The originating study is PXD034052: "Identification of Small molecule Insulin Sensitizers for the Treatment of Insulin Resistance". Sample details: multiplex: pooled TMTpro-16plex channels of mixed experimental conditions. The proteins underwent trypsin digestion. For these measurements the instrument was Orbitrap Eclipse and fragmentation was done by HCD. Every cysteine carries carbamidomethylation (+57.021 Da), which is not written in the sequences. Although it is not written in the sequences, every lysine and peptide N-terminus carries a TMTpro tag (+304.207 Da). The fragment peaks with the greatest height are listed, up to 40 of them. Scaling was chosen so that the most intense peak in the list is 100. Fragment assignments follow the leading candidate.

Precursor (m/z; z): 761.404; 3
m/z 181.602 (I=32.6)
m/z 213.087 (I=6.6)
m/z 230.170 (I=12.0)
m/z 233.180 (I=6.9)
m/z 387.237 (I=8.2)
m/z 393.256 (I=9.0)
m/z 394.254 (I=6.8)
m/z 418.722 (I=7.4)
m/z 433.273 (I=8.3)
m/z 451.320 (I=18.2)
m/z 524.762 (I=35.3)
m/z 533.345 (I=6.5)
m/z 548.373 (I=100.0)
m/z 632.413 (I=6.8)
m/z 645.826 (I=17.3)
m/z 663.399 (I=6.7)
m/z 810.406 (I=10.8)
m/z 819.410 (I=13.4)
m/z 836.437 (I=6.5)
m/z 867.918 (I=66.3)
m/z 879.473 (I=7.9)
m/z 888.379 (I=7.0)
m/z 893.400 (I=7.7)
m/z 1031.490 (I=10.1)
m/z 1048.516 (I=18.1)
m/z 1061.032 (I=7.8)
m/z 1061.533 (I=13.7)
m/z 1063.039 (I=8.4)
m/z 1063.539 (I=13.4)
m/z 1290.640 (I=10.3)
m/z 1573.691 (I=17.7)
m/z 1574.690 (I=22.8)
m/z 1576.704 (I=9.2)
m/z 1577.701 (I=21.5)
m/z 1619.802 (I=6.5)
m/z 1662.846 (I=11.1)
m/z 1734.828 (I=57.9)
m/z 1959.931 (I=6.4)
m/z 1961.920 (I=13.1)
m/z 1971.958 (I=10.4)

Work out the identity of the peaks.
y1 +K at 451.32 | y2 +P at 548.37 | y3 +D at 663.40 | y5 +SE at 879.47 | b1 +Q at 433.27 | b4 +SCR at 836.44 | b4^2 at 418.72 | b6 +PD at 1048.52 | b6^2 at 524.76 | b8 +IE at 1290.64 | b8^2 at 645.83 | b11 +ISE at 1619.80 | b11^2 at 810.41 | b12 +D at 1734.83 | b12^2 at 867.92 | b4-NH3 at 819.41 | b6-NH3 at 1031.49 | internal PD at 213.09

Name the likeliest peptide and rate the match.
* QSCRPDIEISEDPK	near certain